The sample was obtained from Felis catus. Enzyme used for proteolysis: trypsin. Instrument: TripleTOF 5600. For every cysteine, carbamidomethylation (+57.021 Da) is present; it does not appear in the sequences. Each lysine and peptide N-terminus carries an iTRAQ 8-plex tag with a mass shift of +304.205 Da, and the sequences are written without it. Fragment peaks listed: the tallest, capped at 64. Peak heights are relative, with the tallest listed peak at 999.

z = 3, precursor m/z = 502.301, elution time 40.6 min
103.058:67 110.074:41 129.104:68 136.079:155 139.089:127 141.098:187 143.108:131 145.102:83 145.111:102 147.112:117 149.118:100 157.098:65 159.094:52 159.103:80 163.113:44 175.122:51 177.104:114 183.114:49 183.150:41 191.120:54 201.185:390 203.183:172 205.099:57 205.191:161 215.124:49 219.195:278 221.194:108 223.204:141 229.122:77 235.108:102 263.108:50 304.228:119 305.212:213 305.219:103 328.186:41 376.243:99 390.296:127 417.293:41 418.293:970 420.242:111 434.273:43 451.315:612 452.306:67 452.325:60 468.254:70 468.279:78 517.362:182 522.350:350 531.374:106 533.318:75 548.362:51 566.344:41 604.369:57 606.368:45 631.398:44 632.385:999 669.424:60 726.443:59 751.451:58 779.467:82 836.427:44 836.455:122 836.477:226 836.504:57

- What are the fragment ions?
  m/z 451.315: y1
m/z 522.350: y2
m/z 669.424: y3
m/z 726.443: y4
m/z 418.293: b1
m/z 517.362: b2
m/z 632.385: b3
m/z 779.467: b4
m/z 836.477: b5
m/z 390.296: a1
m/z 305.212: intact tag

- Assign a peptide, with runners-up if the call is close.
  LVDFGFAK [99%]

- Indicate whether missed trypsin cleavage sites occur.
  No.

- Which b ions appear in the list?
  b1, b2, b3, b4 and b5.

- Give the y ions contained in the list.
  y1, y2, y3 and y4.

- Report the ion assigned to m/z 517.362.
  The peak at m/z 517.362 is the ion b2, which here means the first 2 residues (LV), charge 1+.